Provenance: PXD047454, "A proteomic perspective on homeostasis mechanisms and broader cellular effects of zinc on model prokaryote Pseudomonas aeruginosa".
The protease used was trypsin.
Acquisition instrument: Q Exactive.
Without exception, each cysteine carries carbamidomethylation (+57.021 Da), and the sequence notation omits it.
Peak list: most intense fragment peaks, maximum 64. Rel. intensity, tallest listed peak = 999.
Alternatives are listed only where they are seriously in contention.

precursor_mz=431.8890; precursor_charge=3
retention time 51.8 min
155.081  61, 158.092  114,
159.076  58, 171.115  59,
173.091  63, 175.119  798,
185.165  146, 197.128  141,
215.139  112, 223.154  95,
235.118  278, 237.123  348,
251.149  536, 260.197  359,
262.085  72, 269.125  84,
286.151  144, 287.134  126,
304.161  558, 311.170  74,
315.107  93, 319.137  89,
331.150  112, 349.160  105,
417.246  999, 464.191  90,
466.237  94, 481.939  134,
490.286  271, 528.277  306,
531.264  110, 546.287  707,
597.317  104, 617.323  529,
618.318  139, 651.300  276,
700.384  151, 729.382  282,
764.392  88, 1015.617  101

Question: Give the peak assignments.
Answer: 158.092 is y1-NH3, 175.119 is y1, 223.154 is HL-CO internal, 235.118 is PH internal, 251.149 is HL internal, 286.151 is y2-H2O, 287.134 is y2-NH3, 304.161 is y2, 331.150 is b3-H2O, 349.160 is b3, 417.246 is y3, 466.237 is HLSQ internal, 528.277 is y4-H2O, 531.264 is b5-H2O, 546.287 is y4, 617.323 is y5

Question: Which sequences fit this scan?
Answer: NPHLSQAEIER - 99%

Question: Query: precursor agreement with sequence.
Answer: The m/z calculates to 431.8897, so the error is -1.7 ppm.

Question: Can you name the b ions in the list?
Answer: b3.

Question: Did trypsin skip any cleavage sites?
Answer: None.